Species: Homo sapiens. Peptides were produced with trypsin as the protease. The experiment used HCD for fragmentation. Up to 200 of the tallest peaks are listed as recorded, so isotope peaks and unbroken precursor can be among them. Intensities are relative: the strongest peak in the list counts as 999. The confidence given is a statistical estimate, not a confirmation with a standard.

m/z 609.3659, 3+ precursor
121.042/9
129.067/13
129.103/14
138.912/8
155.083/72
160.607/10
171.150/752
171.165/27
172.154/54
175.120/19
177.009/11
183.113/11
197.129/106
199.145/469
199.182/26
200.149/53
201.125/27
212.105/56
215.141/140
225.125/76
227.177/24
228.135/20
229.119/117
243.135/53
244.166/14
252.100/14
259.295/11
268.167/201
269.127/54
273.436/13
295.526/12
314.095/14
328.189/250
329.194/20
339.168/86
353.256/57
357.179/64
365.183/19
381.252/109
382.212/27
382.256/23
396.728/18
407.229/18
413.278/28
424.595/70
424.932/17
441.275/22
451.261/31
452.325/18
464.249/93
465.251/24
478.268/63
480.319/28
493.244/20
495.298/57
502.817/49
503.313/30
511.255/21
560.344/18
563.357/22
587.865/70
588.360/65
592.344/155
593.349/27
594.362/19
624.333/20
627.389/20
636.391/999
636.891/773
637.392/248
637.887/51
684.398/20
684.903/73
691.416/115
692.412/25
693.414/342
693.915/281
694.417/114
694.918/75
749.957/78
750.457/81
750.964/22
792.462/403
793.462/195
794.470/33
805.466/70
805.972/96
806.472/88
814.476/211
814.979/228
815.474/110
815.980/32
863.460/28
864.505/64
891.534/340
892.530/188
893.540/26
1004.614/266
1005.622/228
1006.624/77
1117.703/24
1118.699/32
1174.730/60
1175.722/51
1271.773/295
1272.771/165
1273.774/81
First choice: VVEINPGLLVTVKTTSR (0.99)
Formula: C81H144N22O25
Precursor mass error: +4.7 ppm
Organism: Homo sapiens
Precursor neutral mass: 1825.076 Da
Residues the ladder does not order: T14-S16
Peak assignments: y1 175.120 | y4 464.249 | y5 592.344 | y6 691.416 | y7 792.462 | y8 891.534 | y9 1004.614 | y9++ 502.817 | y10 1117.703 | y11 1174.730 | y11++ 587.865 | y12 1271.773 | y12++ 636.391 | y13++ 693.414 | y14++ 749.957 | y15++ 814.476 | b2 199.145 | b3 328.189 | b4 441.275 | y12-H2O++ 627.389 | y13-NH3++ 684.903 | y15-H2O++ 805.466 | y15-NH3++ 805.972 | a2 171.150 | a4 413.278 | int PG 155.083 | int VT-H2O 183.113 | int LL-CO 199.182 | int VT 201.125 | int NP 212.105 | int EI-CO 215.141 | int EI-H2O 225.125 | int LL 227.177 | int IN 228.135 | int VE 229.119 | int EI 243.135 | int PGL 268.167 | int NPG 269.127 | int EIN-H2O 339.168 | int EIN 357.179 | int PGLL 381.252 | int INPG 382.212 | int PGLLV 480.319 | a2 isotope 172.154 | b2 isotope 200.149 | b3 isotope 329.194 | int PGLL isotope 382.256 | y4 isotope 465.251 | y5 isotope 593.349 | y12++ isotope 636.891 | y12++ 2nd isotope 637.392 | y13++ isotope 693.915 | y13++ 2nd isotope 694.417 | y13++ 3rd isotope 694.918 | y14++ isotope 750.457 | y14++ 2nd isotope 750.964 | y7 isotope 793.462 | y7 2nd isotope 794.470 | y15-NH3++ isotope 806.472 | y15++ isotope 814.979 | y15++ 2nd isotope 815.474 | y15++ 3rd isotope 815.980 | y8 isotope 892.530 | y8 2nd isotope 893.540 | y9 isotope 1005.622 | y9 2nd isotope 1006.624 | y10 isotope 1118.699 | y12 isotope 1272.771 | y12 2nd isotope 1273.774